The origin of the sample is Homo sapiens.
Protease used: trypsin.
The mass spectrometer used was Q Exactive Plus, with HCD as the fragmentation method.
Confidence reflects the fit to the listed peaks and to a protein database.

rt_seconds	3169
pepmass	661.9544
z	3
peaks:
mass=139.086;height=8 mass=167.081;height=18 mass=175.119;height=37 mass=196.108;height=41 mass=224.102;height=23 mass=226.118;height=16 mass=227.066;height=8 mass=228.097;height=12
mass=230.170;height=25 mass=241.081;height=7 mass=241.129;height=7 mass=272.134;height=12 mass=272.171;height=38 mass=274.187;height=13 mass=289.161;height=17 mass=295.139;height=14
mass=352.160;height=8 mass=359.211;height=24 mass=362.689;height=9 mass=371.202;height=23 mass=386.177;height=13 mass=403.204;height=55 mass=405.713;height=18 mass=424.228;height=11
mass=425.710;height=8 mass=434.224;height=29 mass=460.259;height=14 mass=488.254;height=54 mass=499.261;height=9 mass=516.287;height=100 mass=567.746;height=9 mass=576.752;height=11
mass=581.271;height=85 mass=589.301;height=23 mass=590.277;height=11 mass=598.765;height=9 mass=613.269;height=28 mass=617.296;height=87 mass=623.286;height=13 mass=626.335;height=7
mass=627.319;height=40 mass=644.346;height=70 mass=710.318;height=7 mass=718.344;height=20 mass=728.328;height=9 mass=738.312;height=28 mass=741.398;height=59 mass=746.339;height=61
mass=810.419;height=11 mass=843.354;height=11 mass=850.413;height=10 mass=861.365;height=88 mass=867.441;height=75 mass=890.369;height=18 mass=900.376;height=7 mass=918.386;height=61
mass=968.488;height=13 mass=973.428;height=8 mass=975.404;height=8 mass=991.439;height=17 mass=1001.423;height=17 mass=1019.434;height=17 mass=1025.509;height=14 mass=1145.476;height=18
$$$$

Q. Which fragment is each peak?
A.
175.119 y1 +R
289.161 y2 +N
403.204 y3 +N
516.287 y4 +L
644.346 y5 +Q
741.398 y6 +P
371.202 y6 2+
359.211 b1 +(+229.16)-E
488.254 b2 +E
617.296 b3 +E
746.339 b4 +E
861.365 b5 +D
918.386 b6 +G
1019.434 b7 +T
272.134 y2-NH3
386.177 y3-NH3
499.261 y4-NH3
627.319 y5-NH3
362.689 y6-NH3 2+
810.419 y7-H3PO4
405.713 y7-H3PO4 2+
867.441 y8-H3PO4
434.224 y8-H3PO4 2+
968.488 y9-H3PO4
1025.509 y10-H3PO4
728.328 b4-H2O
843.354 b5-H2O
900.376 b6-H2O
1001.423 b7-H2O
1145.476 b9-H3PO4
460.259 a2
589.301 a3
718.344 a4
991.439 a7
226.118 internal PQ
230.170 whole tag

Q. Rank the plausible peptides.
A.
  (+229.16)-EEEEDGTGS(+79.97)PQLNNR | 99%

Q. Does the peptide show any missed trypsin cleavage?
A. Count: 0.

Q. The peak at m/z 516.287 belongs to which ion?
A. The peak at m/z 516.287 is y4: the last 4 residues (LNNR), charge 1+.

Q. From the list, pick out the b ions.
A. b1, b2, b3, b4, b5, b6 and b7.

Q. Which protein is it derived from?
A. Beta-arrestin-1 (ARRB1, P49407), residues 404 to 418.